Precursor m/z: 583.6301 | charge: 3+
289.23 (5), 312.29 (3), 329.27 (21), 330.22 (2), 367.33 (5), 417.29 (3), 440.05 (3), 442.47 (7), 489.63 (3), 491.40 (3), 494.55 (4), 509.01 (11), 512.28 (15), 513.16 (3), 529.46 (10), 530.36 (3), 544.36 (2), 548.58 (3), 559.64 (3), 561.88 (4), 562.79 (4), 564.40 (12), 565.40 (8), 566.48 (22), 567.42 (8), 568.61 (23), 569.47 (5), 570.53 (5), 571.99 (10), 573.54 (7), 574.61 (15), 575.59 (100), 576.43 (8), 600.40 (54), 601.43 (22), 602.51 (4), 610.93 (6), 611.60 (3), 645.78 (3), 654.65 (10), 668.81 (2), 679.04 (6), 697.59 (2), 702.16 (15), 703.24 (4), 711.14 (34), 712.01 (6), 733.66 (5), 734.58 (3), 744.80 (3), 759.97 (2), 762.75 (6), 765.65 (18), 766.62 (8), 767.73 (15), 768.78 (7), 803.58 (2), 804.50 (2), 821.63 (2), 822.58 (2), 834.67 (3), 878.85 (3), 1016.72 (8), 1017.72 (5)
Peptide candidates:
- KDWGIPGDFFGSLPGR (confidence 90%)
Modified residues: none
Formula: C82H117N21O22
Calculated monoisotopic mass: 1747.8682 Da
Cleavages seen: 6 of 15
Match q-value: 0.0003
Protein match: thioredoxin-dependent peroxiredoxin (SELMODRAFT_105456, D8RQ35)
Organism: Selaginella moellendorffii
Order not shown by the fragments: K1-I5, G7-F9, F10-G11, P14-R16
Ion assignments: 312.29 = y(3)-NH3; 329.27 = y(3); 442.47 = y(4); 509.01 = b(9)++; 529.46 = y(5); 530.36 = y(5) 13C; 566.48 = y(11)-H2O++; 575.59 = y(11)++; 600.40 = b(5); 601.43 = b(5) 13C; 610.93 = b(11)++; 654.65 = b(12)++; 697.59 = b(6); 702.16 = b(13)-H2O++; 711.14 = b(13)++; 733.66 = y(7); 734.58 = y(7) 13C; 1016.72 = b(9); 1017.72 = b(9) 13C

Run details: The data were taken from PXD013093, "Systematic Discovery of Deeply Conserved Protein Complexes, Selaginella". The sample material stems from Selaginella moellendorffii. Native extract in Tris/NaCl/NP40 buffer; SEC or triple-column ion exchange (PolyWax, PolyWax, PolyCAT) HPLC fractionation; SP3 or ultrafiltration buffer exchange, reduction/alkylation, trypsin digest, C18 desalting; 75 min data-dependent LC-MS/MS on Orbitrap Fusion/Lumos. Proteolytic enzyme: trypsin. Spectra were acquired on Orbitrap Fusion Lumos. Fragments were measured at unit resolution, so match them within 0.5 m/z.